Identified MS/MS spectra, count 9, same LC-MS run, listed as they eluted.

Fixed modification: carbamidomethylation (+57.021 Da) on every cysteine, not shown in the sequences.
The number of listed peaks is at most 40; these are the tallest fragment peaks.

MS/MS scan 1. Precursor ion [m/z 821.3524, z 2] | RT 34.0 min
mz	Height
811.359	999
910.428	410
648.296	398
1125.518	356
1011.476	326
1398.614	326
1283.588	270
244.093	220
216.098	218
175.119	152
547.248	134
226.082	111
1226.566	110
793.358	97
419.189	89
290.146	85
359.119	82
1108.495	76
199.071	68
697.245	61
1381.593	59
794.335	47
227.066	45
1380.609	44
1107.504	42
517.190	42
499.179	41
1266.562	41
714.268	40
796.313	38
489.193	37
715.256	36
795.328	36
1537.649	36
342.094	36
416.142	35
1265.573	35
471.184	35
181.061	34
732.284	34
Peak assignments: y6 at 811.359, y7 at 910.428, y5 at 648.296, y9 at 1125.518, y8 at 1011.476, y12 at 1398.614, y11 at 1283.588, b2 at 244.093, a2 at 216.098, y1 at 175.119, y4 at 547.248, b2-18 at 226.082, y10 at 1226.566, y3 at 419.189, y2 at 290.146, b3 at 359.119, y9-17 at 1108.495, y12-17 at 1381.593, y6-17 at 794.335, b2-17 at 227.066, y12-18 at 1380.609, y9-18 at 1107.504, b5 at 517.190, b5-18 at 499.179, y11-17 at 1266.562, b7-18 at 714.268, a5 at 489.193, b7-17 at 715.256, b3-17 at 342.094, b4 at 416.142, y11-18 at 1265.573, b7 at 732.284
ID: NEDGTNTVYTQEDR (very strong)

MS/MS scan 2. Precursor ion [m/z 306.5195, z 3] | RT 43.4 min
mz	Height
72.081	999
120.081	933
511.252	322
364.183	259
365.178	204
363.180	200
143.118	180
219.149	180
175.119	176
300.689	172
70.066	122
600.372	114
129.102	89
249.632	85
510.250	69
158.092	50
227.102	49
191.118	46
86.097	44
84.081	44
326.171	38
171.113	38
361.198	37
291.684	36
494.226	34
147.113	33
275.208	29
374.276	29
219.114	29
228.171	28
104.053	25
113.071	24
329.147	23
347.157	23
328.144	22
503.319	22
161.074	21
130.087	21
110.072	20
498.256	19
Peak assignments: V immonium at 72.081, F immonium at 120.081, internal AV-28 at 143.118, y5^2+ at 300.689, P immonium at 70.066, y5 at 600.372, y1-18 at 129.102, internal PE at 227.102, a2 at 191.118, K-17 immonium at 84.081, internal VPE at 326.171, internal AV at 171.113, y5-18^2+ at 291.684, y1 at 147.113, y2 at 275.208, y3 at 374.276, b2 at 219.114, internal VK at 228.171, y4 at 503.319, y1-17 at 130.087
ID: FAVPEVKK (very strong)

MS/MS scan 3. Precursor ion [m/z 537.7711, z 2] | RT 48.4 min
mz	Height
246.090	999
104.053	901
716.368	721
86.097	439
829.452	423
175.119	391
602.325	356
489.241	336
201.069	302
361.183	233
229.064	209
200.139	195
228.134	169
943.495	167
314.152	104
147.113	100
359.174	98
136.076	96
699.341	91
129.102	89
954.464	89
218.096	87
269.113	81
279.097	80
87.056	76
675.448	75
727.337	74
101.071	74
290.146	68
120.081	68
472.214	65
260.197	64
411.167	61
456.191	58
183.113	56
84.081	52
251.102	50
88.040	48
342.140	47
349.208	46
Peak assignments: b2 at 246.090, M immonium at 104.053, y6 at 716.368, L/I immonium at 86.097, y7 at 829.452, y1 at 175.119, y5 at 602.325, y4 at 489.241, y3 at 361.183, b2-17 at 229.064, internal NI-28 at 200.139, internal NI at 228.134, y8 at 943.495, b3 at 359.174, y6-17 at 699.341, a2 at 218.096, N immonium at 87.056, Q immonium at 101.071, y2 at 290.146, y4-17 at 472.214, b4-17 at 456.191, D immonium at 88.040
ID: MNINLQADR (very strong)

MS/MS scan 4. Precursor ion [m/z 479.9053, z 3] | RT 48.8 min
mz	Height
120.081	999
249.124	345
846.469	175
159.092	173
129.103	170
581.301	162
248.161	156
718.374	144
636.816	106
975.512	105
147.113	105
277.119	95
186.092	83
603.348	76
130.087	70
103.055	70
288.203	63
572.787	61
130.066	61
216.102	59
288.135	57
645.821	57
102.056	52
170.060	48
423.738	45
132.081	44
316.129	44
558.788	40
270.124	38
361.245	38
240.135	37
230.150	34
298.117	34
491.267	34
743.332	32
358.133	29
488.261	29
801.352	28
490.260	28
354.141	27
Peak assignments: F immonium at 120.081, a2 at 249.124, y7 at 846.469, W immonium at 159.092, y1-18 at 129.103, y9^2+ at 581.301, y2 at 248.161, y6 at 718.374, y10-18^2+ at 636.816, y8 at 975.512, y1 at 147.113, b2 at 277.119, y5 at 603.348, y1-17 at 130.087, y9-17^2+ at 572.787, internal EW-28 at 288.135, y10^2+ at 645.821, E immonium at 102.056, y7^2+ at 423.738, internal EW at 316.129, y3 at 361.245, y2-18 at 230.150, internal EW-18 at 298.117, y8^2+ at 488.261
ID: FEWEKDNQITK (very strong)

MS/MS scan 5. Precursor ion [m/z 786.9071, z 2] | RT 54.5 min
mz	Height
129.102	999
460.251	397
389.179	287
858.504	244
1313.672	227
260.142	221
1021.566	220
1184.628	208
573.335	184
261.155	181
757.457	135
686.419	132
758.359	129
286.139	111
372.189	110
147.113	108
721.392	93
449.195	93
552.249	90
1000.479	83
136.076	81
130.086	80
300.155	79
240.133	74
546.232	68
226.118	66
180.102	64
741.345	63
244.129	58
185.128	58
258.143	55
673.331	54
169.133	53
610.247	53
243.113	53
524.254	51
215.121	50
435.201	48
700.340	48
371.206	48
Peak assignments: y1-18 at 129.102, y4 at 460.251, y8 at 858.504, y11 at 1313.672, b2 at 260.142, y9 at 1021.566, y10 at 1184.628, y5 at 573.335, y2 at 261.155, y7 at 757.457, y6 at 686.419, y3-17 at 372.189, y1 at 147.113, y12^2+ at 721.392, b4 at 552.249, b8 at 1000.479, Y immonium at 136.076, y1-17 at 130.086, internal KE-18 at 240.133, y2-17 at 244.129, internal AL at 185.128, internal KE at 258.143, b2-17 at 243.113, a4 at 524.254, b7-18^2+ at 435.201, y3-18 at 371.206
ID: MKEYYTALIAQNK (very strong)

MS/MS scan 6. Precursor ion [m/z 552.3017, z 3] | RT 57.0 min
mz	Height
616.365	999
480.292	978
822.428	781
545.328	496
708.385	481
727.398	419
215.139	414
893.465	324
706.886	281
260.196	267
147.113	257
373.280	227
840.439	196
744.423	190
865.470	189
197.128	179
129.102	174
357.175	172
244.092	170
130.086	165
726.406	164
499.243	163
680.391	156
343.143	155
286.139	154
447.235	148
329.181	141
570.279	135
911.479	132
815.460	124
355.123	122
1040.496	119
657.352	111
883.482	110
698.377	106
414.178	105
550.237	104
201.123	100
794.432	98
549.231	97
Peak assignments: y6 at 616.365, b4-18 at 480.292, b7-18 at 822.428, y5 at 545.328, b6-18 at 708.385, y7-17 at 727.398, a2 at 215.139, b8-18 at 893.465, y13^2+ at 706.886, y2 at 260.196, y1 at 147.113, y3 at 373.280, b7 at 840.439, y7 at 744.423, y1-18 at 129.102, internal AGDL at 357.175, internal AGD at 244.092, y1-17 at 130.086, internal RPMN at 499.243, internal PMN at 343.143, internal GDL at 286.139, b8-18^2+ at 447.235, b8 at 911.479, y8 at 815.460, y12^2+ at 657.352, a8 at 883.482, y13-17^2+ at 698.377, internal PMNA at 414.178
ID: ELVRPMNAQAGDLLK (very strong)

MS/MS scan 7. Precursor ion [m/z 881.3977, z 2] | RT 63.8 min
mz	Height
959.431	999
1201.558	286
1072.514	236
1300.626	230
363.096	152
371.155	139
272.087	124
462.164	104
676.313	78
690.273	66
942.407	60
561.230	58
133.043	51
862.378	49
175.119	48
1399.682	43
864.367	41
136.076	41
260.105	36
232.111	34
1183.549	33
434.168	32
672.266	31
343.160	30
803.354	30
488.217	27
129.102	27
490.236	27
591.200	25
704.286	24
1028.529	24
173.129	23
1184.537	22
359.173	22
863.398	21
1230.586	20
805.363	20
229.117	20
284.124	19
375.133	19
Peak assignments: y8 at 959.431, y10 at 1201.558, y9 at 1072.514, y11 at 1300.626, b3 at 363.096, b4 at 462.164, y5 at 676.313, b6 at 690.273, y8-17 at 942.407, b5 at 561.230, C(cam) immonium at 133.043, y7 at 862.378, y1 at 175.119, y12 at 1399.682, internal CV at 260.105, internal CV-28 at 232.111, y10-18 at 1183.549, a4 at 434.168, b6-18 at 672.266, b7 at 803.354, internal CVVE at 488.217, y4 at 490.236, y10-17 at 1184.537, internal CVV at 359.173, y6 at 805.363, internal VE at 229.117, internal PGE at 284.124, internal DCV at 375.133
ID: SDCVVELPGEWNSNR (very strong)

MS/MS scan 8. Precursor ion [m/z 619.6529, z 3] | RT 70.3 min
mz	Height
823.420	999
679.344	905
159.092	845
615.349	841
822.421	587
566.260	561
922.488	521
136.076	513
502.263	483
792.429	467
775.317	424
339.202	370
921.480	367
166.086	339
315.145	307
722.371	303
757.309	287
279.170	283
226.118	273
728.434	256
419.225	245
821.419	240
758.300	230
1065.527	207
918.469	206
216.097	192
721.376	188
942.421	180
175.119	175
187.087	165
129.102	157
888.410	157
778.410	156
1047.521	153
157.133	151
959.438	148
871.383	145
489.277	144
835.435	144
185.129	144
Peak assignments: y6 at 679.344, b5 at 615.349, y5 at 566.260, Y immonium at 136.076, y5-64 at 502.263, y7 at 792.429, b3 at 339.202, y7-64 at 728.434, y4 at 419.225, b9 at 1065.527, b8-18 at 918.469, y1-18 at 129.102, b6 at 778.410, b9-18 at 1047.521, b7 at 835.435
ID: IPQLYYGTEILM(ox)NGTK (very strong)

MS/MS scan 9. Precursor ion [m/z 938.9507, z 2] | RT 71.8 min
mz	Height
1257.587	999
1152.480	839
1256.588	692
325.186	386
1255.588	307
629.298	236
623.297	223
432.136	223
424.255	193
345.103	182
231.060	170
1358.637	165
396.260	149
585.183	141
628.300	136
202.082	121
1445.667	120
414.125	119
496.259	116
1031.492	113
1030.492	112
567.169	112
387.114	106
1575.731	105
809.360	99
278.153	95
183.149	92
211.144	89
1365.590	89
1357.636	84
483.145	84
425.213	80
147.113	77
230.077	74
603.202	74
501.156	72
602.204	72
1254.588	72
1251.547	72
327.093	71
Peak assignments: y10 at 1152.480, internal PLN at 325.186, y5 at 623.297, internal PLNV at 424.255, y14 at 1575.731, y7 at 809.360, y12 at 1365.590, y11 at 1251.547
ID: TSIPLNVPMDADGYMPR (strong)
Looks chimeric with: DDNSSTPESNSLMAFMK, 2+, precursor 937.40. Ions: y1 at 147.113, b2 at 231.060, y2 at 278.153, b3 at 345.103, b4 at 432.136, y4 at 496.259, y11 at 1254.588

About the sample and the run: Taxon: Segatella baroniae B14. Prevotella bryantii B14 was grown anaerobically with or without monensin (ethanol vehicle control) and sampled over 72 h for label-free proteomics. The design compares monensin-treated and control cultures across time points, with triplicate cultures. Protein extraction, SDS-PAGE, in-gel tryptic digest, STAGE tips; nano-LC (C18, 110 min gradient) on Q Exactive HF-X, label-free quantification with MaxQuant. Sample conditions: strain: B14; material: cells; medium: M2-B. Peptides were produced with trypsin as the protease. The spectra were recorded with HCD fragmentation.